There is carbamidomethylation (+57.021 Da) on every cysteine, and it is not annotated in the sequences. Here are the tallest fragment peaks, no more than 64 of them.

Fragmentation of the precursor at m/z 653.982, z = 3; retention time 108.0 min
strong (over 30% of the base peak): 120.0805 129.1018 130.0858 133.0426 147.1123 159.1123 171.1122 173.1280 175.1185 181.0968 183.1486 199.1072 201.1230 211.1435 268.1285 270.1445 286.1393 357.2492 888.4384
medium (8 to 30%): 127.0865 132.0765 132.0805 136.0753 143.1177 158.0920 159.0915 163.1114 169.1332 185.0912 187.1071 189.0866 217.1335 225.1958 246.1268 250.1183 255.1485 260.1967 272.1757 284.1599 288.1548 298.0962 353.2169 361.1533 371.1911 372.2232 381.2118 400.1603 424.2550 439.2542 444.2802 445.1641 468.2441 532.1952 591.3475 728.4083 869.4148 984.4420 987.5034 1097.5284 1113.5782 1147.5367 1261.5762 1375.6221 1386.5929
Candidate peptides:
1) PTSISVNNCVCHFSPLK, good, 90%
Mods: only the fixed ones
Theoretical neutral mass: 1958.9343 Da
Bonds covered: 13 of 16
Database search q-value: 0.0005
Precursor neutral mass: 1958.924 Da
Termini: one end was not made by the enzyme
Residues the ladder does not order: P1-T2, I4-V6
Fragment ions: 120.08 (Imm-F), 129.10 (y1-H2O), 130.09 (y1-NH3), 133.04 (Imm-C(cam)), 147.11 (y1), 159.11 (int(SV-CO)), 171.11 (a2), 173.13 (int(SI-CO)), 181.10 (b2-H2O), 183.15 (int(PL-CO)), 185.09 (int(SP)), 187.11 (int(SV)), 189.09 (int(TS)), 199.11 (b2), 201.12 (int(SI)), 211.14 (int(PL)), 260.20 (y2), 268.13 (b3-H2O), 270.14 (int(SIS-H2O)), 286.14 (b3), 288.15 (int(SIS)), 298.10 (int(CH)), 357.25 (y3), 381.21 (b4-H2O), 444.28 (y4), 445.16 (int(CHF)), 468.24 (b5-H2O), 532.20 (int(CHFS)), 591.35 (y5), 728.41 (y6), 888.44 (y7), 987.50 (y8), 1147.54 (y9), 1261.58 (y10), 1375.62 (y11)

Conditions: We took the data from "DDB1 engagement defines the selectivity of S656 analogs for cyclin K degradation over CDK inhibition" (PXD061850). The analysed material came from Homo sapiens. The sample: strain: OCI-AML5; material: cells. Proteolysis was carried out with trypsin. For these measurements the instrument was Q Exactive HF and fragmentation was done by HCD.